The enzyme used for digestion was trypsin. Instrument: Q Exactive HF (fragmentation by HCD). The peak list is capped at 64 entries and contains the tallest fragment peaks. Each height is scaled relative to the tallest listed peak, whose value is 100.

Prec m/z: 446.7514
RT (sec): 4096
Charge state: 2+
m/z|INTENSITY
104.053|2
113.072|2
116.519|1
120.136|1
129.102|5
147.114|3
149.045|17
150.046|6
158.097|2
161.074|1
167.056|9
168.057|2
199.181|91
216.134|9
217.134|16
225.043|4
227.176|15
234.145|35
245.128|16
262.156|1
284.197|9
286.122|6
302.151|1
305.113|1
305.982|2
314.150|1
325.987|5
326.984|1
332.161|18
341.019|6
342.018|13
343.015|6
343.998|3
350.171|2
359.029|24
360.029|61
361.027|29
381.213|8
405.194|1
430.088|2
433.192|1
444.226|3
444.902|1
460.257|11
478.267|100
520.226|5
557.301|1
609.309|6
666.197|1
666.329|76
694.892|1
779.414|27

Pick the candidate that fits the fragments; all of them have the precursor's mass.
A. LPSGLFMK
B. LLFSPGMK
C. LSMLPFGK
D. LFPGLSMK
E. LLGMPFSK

E, namely LLGMPFSK.

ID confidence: confident, 99%
Marked peaks: 104.053 imm M | 129.102 y1-H2O | 147.114 y1 | 199.181 a2 | 216.134 y2-H2O | 217.134 internal PF-CO | 227.176 b2 | 234.145 y2 | 245.128 internal PF | 284.197 b3 | 286.122 internal GMP | 314.150 internal PFS-H2O | 332.161 internal PFS | 381.213 y3 | 433.192 internal GMPF | 460.257 y4-H2O | 478.267 y4 | 609.309 y5 | 666.329 y6 | 779.414 y7